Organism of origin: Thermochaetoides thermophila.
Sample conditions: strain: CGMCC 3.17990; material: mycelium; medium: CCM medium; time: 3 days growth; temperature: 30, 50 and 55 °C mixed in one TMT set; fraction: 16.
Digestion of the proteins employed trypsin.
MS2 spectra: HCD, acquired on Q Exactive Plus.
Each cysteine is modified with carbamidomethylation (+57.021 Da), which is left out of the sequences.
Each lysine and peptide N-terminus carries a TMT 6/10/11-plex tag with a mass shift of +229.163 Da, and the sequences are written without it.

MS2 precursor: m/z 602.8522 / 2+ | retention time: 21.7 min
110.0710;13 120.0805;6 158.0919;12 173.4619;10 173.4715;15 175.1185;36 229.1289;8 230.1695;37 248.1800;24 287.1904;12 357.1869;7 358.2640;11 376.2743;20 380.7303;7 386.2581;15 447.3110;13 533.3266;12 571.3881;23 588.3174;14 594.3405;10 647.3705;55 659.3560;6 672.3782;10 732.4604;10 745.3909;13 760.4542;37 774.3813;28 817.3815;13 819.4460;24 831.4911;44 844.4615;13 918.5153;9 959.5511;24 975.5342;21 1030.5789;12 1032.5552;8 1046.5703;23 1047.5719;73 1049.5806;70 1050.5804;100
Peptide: GVFNLAQAR
Confidence: 99%
Alternative assignments: nothing close
Precursor mass error: -2.4 ppm
Matched intensity: 43%
Backbone bonds with an ion: 8 of 8
Organism: Chaetomium thermophilum
Residues the ladder does not order: none
Peak labels:
110.0710;13 [?] 120.0805;6 [F immonium] 158.0919;12 [y1-NH3] 173.4619;10 [?] 173.4715;15 [?] 175.1185;36 [y1] 229.1289;8 [y2-NH3] 230.1695;37 [whole tag] 248.1800;24 [?] 287.1904;12 [b1] 357.1869;7 [y3-NH3] 358.2640;11 [a2] 376.2743;20 [?] 380.7303;7 [?] 386.2581;15 [b2] 447.3110;13 [?] 533.3266;12 [b3] 571.3881;23 [?] 588.3174;14 [?] 594.3405;10 [precursor-NH3^2] 647.3705;55 [b4] 659.3560;6 [?] 672.3782;10 [y6] 732.4604;10 [a5] 745.3909;13 [?] 760.4542;37 [b5] 774.3813;28 [?] 817.3815;13 [?] 819.4460;24 [y7] 831.4911;44 [b6] 844.4615;13 [?] 918.5153;9 [y8] 959.5511;24 [b7] 975.5342;21 [?] 1030.5789;12 [b8] 1032.5552;8 [?] 1046.5703;23 [?] 1047.5719;73 [?] 1049.5806;70 [?] 1050.5804;100 [?]